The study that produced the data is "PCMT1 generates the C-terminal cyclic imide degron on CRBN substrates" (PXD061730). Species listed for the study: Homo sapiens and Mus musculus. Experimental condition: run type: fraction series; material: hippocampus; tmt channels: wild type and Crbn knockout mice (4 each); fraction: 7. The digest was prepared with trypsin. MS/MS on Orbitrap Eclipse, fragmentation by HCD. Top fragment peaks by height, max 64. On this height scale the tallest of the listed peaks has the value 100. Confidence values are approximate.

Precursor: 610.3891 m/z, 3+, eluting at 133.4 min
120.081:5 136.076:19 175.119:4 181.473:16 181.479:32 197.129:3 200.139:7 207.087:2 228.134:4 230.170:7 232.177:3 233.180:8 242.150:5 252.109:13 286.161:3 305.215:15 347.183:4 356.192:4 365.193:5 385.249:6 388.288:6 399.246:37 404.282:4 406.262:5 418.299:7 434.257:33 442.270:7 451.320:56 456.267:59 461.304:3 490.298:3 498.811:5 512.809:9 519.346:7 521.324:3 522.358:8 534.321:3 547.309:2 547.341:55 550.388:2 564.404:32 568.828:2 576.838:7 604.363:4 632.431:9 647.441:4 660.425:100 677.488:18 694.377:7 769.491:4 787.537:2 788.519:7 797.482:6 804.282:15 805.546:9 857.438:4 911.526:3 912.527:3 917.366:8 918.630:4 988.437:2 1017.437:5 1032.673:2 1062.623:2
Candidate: [+304.2071]-ELLHNIQLLK[+304.2071]
Match confidence: low
Close rivals: [+304.2071]-EILHNIQLLK[+304.2071] (low)
Mass alone cannot separate the I and L versions.
Neutral mass: 1828.145 Da
Labelled peaks under the best match: NI-CO internal = 200.139, NI internal = 228.134, IQ internal = 242.150, HN internal = 252.109, tag ion = 305.215, NIQ internal = 356.192, LHN internal = 365.193, b4^2 = 399.246, a1 = 406.262, b1 = 434.257, y1 = 451.320, b5^2 = 456.267, b6^2 = 512.809, a2 = 519.346, b2 = 547.341, y2 = 564.404, b7^2 = 576.838, a3 = 632.431, b3 = 660.425, y3 = 677.488, a4 = 769.491, y4-H2O = 787.537, y4-NH3 = 788.519, b4 = 797.482, y4 = 805.546, b5 = 911.526, b5 isotope = 912.527, y5 = 918.630, y6 = 1032.673